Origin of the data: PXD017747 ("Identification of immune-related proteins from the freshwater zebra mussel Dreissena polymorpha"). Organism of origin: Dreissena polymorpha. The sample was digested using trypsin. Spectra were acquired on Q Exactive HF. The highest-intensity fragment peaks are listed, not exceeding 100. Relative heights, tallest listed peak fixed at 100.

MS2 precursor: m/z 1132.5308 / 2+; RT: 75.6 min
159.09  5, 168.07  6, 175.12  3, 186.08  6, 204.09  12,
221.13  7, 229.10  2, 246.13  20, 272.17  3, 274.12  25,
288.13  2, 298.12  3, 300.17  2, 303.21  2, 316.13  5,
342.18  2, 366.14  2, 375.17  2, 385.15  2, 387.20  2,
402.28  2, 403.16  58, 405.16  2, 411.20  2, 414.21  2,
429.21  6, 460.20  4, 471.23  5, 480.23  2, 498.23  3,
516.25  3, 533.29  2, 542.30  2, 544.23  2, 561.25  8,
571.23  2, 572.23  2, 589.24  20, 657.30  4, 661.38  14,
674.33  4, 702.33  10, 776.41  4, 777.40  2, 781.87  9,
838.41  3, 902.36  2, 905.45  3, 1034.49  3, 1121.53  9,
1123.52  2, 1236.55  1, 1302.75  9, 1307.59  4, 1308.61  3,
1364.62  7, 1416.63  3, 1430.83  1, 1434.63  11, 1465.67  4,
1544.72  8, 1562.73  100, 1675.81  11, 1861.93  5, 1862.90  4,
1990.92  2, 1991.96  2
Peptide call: C[Carbamidomethyl]LEWLPTGWSEEDC[Carbamidomethyl]VVRK, 99%
Mods: carbamidomethylation on C1 and carbamidomethylation on C14 | Mass error: +3.0 ppm | Share of listed intensity explained: 75% | Bond coverage: 13 of 17 | Source protein: C-type lectin domain-containing protein (DPMN_120868, A0A9D4GPR0) | Taxon: Dreissena polymorpha | Measured neutral mass: 2263.047 Da
Peak labels:
  159.09 imm W
  246.13 a_2
  272.17 int(WL-CO)
  274.12 b_2
  288.13 int(EW-CO)
  298.12 int(EW-H2O)
  300.17 int(WL)
  303.21 y_2
  316.13 int(EW)
  375.17 a_3
  385.15 b_3-H2O
  402.28 y_3
  403.16 b_3
  411.20 int(LEW-H2O)
  429.21 int(LEW)
  542.30 int(LEWL)
  561.25 a_4
  571.23 b_4-H2O
  589.24 b_4
  661.38 y_5
  674.33 a_5
  702.33 b_5
  776.41 y_6
  781.87 y_13++
  838.41 y_14++
  905.45 y_7
  1034.49 y_8
  1121.53 y_9
  1123.52 prec-H2O++
  1364.62 y_11
  1465.67 y_12
  1544.72 y_13-H2O
  1562.73 y_13
  1675.81 y_14
  1990.92 y_16